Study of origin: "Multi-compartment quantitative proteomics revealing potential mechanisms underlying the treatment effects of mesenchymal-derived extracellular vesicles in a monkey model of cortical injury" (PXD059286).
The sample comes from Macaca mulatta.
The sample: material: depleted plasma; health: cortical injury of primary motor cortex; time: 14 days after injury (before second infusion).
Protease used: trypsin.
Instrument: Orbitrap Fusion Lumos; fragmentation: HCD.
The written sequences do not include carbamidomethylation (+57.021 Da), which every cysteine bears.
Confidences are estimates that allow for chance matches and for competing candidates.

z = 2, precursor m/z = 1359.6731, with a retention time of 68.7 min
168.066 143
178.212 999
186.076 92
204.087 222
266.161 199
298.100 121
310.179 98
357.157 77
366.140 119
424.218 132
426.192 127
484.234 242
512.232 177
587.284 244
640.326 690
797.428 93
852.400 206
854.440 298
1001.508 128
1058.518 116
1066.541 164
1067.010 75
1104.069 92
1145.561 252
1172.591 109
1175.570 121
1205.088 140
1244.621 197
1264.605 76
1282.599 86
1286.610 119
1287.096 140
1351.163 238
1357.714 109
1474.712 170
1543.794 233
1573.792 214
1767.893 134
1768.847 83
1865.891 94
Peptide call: ITCHKPDVSHGEIVSGFGPIYNYK
Chance of being right: 99%
Modifications: only the fixed ones; Formula: C123H184N32O36S; Monoisotopic mass: 2717.3272 Da; Error: +1.6 ppm; Explained intensity: 69%; Backbone bonds with an ion: 17 of 23; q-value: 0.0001; Order taken from the database: I1-C3, P6-D7, S9-H10, G11-E12, P19-I20
Labelled peaks:
266.161 → internal HK
310.179 → y_2
357.157 → b_3-H2O
424.218 → y_3
426.192 → internal CHK
484.234 → a_4
512.232 → b_4
587.284 → y_4
640.326 → b_5
797.428 → y_6
852.400 → b_7
854.440 → y_7
1001.508 → y_8
1058.518 → y_9
1066.541 → b_20^2
1104.069 → y_20^2
1145.561 → y_10
1172.591 → y_21^2
1175.570 → b_10
1205.088 → b_22^2
1244.621 → y_11
1286.610 → b_23^2
1351.163 → precursor-NH3^2
1357.714 → y_12
1474.712 → b_13
1543.794 → y_14
1573.792 → b_14
1767.893 → y_16